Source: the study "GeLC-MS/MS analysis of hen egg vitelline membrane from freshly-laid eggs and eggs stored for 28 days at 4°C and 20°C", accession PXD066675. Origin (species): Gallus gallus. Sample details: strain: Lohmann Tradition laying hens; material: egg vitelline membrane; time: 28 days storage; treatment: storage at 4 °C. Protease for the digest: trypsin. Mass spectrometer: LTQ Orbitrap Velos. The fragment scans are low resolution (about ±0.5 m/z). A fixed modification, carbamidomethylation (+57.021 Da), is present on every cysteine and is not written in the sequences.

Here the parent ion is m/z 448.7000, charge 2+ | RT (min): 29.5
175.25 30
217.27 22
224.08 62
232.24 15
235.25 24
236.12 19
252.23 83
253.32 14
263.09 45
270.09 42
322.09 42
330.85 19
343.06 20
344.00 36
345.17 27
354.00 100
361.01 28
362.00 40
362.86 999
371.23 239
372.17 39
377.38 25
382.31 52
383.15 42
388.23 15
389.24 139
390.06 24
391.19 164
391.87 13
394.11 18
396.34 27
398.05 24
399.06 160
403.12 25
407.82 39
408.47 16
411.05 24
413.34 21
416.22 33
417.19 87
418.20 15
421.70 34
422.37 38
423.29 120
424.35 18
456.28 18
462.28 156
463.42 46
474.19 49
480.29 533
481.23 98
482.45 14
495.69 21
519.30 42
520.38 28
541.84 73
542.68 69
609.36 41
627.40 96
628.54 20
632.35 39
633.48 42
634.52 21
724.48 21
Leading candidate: DGPFGTM(+15.99)R
Match confidence: 0.99
Mods: oxidation on M7 | Calculated monoisotopic mass: 895.3858 Da | Intensity explained: 65% | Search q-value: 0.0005 | Protein: Metalloproteinase inhibitor 3 (TIMP3, P26652) | Residues: 55-62 | Species: Gallus gallus | Neutral mass: 895.385 Da | Order not shown by the fragments: none
Explained peaks: y1 = 175.25, b3-H2O = 252.23, b3 = 270.09, y2 = 322.09, y6^2 = 362.86, a4 = 389.24, y7^2 = 391.19, b4-H2O = 399.06, b4 = 417.19, b4+i = 418.20, y3 = 423.29, y3+i = 424.35, y4-H2O = 462.28, y4-H2O+i = 463.42, b5 = 474.19, y4 = 480.29, y4+i = 481.23, y5-H2O = 609.36, y5 = 627.40, y5+i = 628.54, y6 = 724.48